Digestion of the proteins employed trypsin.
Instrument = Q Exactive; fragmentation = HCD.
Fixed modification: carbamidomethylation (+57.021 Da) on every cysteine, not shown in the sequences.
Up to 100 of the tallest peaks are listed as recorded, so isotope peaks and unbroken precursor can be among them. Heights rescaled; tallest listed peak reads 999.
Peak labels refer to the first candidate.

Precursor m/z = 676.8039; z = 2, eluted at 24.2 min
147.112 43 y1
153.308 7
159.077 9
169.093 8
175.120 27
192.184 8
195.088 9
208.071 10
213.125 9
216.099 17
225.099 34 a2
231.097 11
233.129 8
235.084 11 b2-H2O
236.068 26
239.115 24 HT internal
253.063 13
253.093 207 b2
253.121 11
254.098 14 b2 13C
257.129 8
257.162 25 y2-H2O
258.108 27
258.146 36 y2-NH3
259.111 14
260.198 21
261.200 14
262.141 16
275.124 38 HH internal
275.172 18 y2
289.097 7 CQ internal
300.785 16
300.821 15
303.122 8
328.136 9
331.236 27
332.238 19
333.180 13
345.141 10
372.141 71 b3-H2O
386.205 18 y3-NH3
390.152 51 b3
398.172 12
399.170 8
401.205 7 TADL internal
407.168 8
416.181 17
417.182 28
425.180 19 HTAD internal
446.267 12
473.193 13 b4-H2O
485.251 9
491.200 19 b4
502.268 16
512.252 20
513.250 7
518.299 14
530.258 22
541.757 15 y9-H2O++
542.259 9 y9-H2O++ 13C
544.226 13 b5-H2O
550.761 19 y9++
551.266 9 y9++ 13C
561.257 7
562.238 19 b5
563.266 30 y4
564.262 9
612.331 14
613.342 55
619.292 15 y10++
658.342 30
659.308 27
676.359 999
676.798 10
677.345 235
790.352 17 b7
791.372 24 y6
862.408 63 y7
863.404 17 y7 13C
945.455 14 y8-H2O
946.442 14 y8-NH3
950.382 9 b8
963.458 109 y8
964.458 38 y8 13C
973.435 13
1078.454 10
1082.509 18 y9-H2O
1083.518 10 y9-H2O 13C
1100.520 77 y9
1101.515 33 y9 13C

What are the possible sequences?
DHHTADLCQQK - high, 99%

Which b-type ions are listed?
b2, b3, b4, b5, b7 and b8.

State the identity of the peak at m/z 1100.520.
m/z 1100.520 is y9: the last 9 residues (HTADLCQQK), charge 1+.